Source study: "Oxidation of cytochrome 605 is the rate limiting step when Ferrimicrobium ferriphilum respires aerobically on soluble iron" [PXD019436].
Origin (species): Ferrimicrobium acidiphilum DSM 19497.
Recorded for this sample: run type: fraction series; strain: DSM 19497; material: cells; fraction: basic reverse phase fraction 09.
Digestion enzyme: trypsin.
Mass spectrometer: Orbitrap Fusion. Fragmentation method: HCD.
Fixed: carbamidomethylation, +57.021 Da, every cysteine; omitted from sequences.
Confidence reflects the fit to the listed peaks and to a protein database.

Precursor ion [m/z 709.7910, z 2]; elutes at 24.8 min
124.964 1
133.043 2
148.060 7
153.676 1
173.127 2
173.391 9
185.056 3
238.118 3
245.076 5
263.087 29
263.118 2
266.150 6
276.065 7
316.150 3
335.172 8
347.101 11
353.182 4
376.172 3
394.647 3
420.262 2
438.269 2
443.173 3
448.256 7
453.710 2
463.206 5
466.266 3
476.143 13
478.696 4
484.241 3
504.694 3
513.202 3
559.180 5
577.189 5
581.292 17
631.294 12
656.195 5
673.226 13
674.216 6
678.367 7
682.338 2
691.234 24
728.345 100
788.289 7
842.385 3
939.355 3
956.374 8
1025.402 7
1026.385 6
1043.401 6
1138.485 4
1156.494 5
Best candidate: CDAETNPPASIDE 99%
Calculated mass: 1417.5667 Da
Error: +0.5 ppm
Intensity explained: 82%
Bond coverage: 10 of 12
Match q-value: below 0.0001
Protein: Phage tail sheath protein (FEAC_28460, A0A0D8FR14)
Location: 479-491
Precursor neutral mass: 1417.567 Da
Peptide ends: one end was not made by the enzyme
Fragment assignments: 148.060 y1, 263.087 y2, 376.172 y3, 463.206 y4, 631.294 y6, 728.345 y7, 842.385 y8, 276.065 b2, 347.101 b3, 476.143 b4, 577.189 b5, 691.234 b6, 788.289 b7, 956.374 b9, 1043.401 b10, 1156.494 b11, 245.076 y2-H2O, 559.180 b5-H2O, 673.226 b6-H2O, 674.216 b6-NH3, 939.355 b9-NH3, 1025.402 b10-H2O, 1026.385 b10-NH3, 1138.485 b11-H2O, 133.043 a1, 266.150 PPA internal, 316.150 SID internal, 353.182 PPAS internal, 466.266 PPASI internal, 484.241 PASID internal, 581.292 PPASID internal